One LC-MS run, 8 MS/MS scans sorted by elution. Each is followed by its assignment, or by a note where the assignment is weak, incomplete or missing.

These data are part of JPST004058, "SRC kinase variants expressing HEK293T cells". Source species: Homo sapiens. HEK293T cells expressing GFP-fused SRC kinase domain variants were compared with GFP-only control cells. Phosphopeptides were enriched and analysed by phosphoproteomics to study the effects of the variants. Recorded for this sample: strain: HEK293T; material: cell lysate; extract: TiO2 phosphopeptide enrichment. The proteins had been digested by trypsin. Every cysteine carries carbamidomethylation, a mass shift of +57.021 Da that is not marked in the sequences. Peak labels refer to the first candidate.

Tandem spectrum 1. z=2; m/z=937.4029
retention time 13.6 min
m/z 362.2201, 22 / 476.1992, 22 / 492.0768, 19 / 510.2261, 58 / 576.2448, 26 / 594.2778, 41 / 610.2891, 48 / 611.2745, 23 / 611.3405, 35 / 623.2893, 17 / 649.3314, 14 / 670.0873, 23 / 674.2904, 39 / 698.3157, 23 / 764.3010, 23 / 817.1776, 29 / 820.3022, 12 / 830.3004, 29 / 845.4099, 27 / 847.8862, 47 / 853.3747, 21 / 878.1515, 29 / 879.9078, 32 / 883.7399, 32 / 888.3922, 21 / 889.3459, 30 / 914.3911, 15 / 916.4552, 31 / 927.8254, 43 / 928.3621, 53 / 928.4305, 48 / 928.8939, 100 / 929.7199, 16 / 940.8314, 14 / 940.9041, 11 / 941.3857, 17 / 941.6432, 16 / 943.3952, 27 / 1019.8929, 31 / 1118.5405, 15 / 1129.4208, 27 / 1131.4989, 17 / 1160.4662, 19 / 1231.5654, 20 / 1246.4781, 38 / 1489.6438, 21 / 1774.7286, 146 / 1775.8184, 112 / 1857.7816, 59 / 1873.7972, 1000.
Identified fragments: y8 943.3952, y11 1246.4781, y14 1489.6438, y8-H3PO4 845.4099, b5-NH3 510.2261, b6-H2O 610.2891, b6-NH3 611.2745, b7-NH3 698.3157, b9-NH3 914.3911, parent-NH3(2+) 928.8939, parent 1873.7972
Call: QQQAATSESSQSEAS(ph)VR
Estimated confidence: 20%
Runners-up: QQQAATSESSQS(ph)EASVR (confidence 20%); QQQAATSESS(ph)QSEASVR (confidence 15%)
Observed mass: 1872.791 Da

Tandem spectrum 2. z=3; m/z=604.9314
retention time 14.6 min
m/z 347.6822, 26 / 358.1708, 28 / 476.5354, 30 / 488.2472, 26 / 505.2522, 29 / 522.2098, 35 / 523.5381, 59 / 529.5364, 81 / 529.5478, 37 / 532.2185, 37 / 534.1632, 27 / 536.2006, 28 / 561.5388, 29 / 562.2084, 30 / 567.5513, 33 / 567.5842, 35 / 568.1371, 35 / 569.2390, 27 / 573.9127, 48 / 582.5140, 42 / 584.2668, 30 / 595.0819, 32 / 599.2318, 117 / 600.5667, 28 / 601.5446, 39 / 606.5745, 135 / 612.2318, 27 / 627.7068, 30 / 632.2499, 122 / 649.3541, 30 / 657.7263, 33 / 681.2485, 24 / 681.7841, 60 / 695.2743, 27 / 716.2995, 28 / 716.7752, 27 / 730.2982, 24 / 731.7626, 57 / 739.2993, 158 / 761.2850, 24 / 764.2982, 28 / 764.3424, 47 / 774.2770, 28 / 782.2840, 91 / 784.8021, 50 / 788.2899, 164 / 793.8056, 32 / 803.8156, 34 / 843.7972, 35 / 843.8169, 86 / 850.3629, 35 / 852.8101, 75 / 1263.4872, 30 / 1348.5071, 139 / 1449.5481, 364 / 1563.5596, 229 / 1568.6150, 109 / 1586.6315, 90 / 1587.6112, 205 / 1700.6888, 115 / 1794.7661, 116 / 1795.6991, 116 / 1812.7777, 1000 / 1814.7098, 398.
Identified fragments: y10 1348.5071, y11 1449.5481, y12 1586.6315, y12(2+) 793.8056, y13(2+) 850.3629, y11-NH3(2+) 716.7752, y12-H2O 1568.6150, y12-H2O(2+) 784.8021, parent 1812.7777
Call: IIHTGERPY(ph)ECSDR
Estimated confidence: 90%
Runners-up: none
Observed mass: 1811.772 Da

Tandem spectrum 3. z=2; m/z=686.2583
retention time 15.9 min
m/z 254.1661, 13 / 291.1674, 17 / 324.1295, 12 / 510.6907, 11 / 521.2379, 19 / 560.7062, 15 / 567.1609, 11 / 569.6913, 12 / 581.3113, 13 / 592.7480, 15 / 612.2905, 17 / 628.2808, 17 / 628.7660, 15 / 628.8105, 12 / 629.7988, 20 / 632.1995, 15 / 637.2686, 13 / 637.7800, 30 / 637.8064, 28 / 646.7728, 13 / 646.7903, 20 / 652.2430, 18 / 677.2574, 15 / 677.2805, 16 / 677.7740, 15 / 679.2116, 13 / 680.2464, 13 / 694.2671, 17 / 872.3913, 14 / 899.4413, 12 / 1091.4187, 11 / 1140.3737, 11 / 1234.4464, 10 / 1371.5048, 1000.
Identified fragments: y3 291.1674, y10 1234.4464, b3 324.1295, b4 567.1609, b5 680.2464, b9(2+) 569.6913, parent-H3PO4(2+) 637.2686, parent-H2O(2+) 677.2574, parent 1371.5048
Call: HADY(ph)IASY(ph)GSK
Estimated confidence: 55%
Runners-up: HADY(ph)IAS(ph)YGSK (confidence 30%)
Observed mass: 1370.502 Da

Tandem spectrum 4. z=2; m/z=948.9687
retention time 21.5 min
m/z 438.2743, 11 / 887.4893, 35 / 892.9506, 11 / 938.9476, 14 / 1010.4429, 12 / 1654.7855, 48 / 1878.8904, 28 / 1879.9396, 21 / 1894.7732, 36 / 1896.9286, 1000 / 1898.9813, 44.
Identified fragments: y4 438.2743, y9 887.4893, y16 1654.7855, b9 1010.4429, parent 1896.9286
Call: NKPGPY(ph)SSVPPPSAPPPK
Estimated confidence: 35%
Runners-up: NKPGPYSS(ph)VPPPSAPPPK (confidence 15%); NKPGPYS(ph)SVPPPSAPPPK (confidence 10%)
Observed mass: 1895.923 Da

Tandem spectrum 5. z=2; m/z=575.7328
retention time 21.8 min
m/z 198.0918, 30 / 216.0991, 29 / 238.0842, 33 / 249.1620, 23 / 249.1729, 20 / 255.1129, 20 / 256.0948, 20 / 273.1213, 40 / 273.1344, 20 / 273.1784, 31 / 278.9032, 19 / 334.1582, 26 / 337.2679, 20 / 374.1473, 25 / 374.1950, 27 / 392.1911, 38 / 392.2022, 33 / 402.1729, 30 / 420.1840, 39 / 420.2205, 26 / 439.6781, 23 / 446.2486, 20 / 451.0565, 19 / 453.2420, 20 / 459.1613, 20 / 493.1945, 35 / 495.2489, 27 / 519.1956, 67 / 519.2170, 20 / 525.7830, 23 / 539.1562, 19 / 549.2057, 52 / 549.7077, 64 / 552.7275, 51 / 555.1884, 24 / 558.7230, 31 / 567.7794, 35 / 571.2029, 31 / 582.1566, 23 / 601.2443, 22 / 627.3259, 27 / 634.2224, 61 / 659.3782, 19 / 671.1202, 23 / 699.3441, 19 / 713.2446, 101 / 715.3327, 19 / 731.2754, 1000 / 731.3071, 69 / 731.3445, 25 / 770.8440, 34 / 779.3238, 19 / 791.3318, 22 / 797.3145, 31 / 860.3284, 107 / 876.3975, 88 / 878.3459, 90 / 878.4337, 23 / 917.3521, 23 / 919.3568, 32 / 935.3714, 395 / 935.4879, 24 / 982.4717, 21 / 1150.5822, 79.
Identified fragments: y3 519.1956, y4 634.2224, y5 731.2754, y6 878.3459, y6(2+) 439.6781, y7 935.3714, b2 216.0991, b3 273.1213, b4 420.1840, y6-H2O 860.3284, y7-H2O 917.3521, b3-H2O 255.1129, b3-NH3 256.0948, b4-H2O 402.1729, a4 392.1911
Call: SQGFPDTY(ph)R
Estimated confidence: 99%
Runners-up: none
Observed mass: 1149.451 Da

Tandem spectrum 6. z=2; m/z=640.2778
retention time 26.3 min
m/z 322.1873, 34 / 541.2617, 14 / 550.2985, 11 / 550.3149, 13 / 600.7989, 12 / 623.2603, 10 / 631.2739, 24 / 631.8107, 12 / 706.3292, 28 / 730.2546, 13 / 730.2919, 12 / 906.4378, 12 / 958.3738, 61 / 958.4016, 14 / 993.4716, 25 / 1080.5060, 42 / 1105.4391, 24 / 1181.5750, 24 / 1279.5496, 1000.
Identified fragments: y2 322.1873, y4 550.2985, b6 730.2546, b8 958.3738, b9 1105.4391, parent-H2O(2+) 631.2739, parent 1279.5496
Call: GRGTY(ph)DLDFR
Estimated confidence: 85%
Runners-up: GRGT(ph)YDLDFR (confidence 5%)
Observed mass: 1278.541 Da

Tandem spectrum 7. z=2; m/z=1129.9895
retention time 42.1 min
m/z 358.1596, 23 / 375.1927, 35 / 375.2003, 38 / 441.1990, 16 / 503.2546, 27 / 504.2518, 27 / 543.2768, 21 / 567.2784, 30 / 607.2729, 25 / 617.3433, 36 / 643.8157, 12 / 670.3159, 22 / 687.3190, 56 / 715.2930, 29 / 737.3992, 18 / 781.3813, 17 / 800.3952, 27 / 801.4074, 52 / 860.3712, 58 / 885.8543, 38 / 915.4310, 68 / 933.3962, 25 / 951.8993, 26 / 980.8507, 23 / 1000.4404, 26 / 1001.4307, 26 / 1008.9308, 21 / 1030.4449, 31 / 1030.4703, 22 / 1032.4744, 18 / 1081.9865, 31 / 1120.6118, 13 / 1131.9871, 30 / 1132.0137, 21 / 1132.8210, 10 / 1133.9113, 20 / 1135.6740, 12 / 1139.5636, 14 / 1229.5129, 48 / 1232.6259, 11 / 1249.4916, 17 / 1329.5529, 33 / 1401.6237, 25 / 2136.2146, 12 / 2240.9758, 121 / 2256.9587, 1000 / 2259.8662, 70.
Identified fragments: y3 375.2003, y4 503.2546, y10 1229.5129, y17(2+) 1008.9308, b3 358.1596, b6 687.3190, b7 800.3952, b8 915.4310, b9 1030.4449, b12 1329.5529, y15-H2O(2+) 885.8543
Call: ELDLSELDDPDSAY(ph)LQEAR
Estimated confidence: 75%
Runners-up: ELDLSELDDPDS(ph)AYLQEAR (confidence 25%)
Observed mass: 2257.964 Da

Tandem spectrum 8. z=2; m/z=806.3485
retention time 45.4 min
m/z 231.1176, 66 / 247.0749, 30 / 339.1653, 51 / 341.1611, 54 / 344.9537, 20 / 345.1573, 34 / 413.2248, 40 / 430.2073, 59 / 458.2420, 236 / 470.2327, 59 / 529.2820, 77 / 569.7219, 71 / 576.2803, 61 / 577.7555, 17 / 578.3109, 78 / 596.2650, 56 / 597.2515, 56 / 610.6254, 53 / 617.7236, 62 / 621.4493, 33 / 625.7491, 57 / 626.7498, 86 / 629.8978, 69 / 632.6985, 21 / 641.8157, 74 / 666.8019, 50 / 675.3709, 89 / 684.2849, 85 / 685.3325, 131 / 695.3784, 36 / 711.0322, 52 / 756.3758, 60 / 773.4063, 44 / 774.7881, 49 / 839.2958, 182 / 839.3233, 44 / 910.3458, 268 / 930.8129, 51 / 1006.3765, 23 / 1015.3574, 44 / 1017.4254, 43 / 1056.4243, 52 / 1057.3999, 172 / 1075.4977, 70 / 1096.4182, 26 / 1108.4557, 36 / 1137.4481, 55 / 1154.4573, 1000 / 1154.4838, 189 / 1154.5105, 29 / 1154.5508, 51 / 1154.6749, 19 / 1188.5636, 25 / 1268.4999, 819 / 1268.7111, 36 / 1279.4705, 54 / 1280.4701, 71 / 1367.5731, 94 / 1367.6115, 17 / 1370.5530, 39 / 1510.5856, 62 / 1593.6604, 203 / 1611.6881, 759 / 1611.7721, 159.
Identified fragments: y4 596.2650, y5 839.2958, y6 910.3458, y7 1057.3999, y8 1154.4573, y9 1268.4999, y10 1367.5731, y10(2+) 684.2849, b4 458.2420, b7 773.4063, y8-NH3 1137.4481, y9-H2O(2+) 625.7491, b6-NH3 685.3325, b7-NH3 756.3758, parent 1611.6881, internal MV 231.1176, internal MVN 345.1573, internal NPFA 430.2073
Call: LMVNPFAY(ph)EEYR
Estimated confidence: 95%
Runners-up: none
Observed mass: 1610.682 Da